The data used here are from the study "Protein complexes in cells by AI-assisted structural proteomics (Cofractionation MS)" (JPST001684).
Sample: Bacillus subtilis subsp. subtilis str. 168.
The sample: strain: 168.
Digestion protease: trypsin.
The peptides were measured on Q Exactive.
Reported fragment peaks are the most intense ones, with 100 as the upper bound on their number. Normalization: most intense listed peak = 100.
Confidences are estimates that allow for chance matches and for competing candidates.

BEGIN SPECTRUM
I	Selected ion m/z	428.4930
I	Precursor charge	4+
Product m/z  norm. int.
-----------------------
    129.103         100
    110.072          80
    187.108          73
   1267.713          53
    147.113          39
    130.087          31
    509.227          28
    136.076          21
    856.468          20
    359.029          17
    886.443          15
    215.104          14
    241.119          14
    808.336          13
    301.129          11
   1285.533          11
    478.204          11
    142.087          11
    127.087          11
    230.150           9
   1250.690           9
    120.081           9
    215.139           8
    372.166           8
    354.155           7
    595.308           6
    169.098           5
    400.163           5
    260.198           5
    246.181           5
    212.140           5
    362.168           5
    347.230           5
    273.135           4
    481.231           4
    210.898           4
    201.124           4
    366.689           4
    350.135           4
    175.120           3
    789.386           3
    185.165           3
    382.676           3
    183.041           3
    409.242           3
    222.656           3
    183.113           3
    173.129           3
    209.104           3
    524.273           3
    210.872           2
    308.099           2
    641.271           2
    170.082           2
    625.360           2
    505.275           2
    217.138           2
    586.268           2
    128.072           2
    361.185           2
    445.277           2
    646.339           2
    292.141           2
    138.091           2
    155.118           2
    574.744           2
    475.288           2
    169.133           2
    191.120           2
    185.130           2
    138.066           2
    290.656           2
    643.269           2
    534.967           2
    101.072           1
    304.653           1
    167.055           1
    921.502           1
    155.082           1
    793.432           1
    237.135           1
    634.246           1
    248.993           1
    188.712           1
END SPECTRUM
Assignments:
101.072  Imm-Q
129.103  y1-18
130.087  y1-17
147.113  y1
187.108  a2
215.104  b2
260.198  y2
347.230  y3
475.288  y4
505.275  b9(2+)
524.273  b5-17
625.360  y11-18(2+)
1250.690  y11-17
1267.713  y11
Candidates:
1. DVTKPQRPSLNQSIK (prob. 99%)
PTMs: none; Theoretical neutral mass: 1709.9424 Da; Error: +0.3 ppm; Explained intensity: 43%; Bonds covered: 7 of 14; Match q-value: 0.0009; From protein: Cell division protein FtsZ (ftsZ, P17865); Position in protein: 321-335; Measured neutral mass: 1709.943 Da; Residues whose order the peaks leave open: D1-V2, T3-K4, P5-S9, L10-N11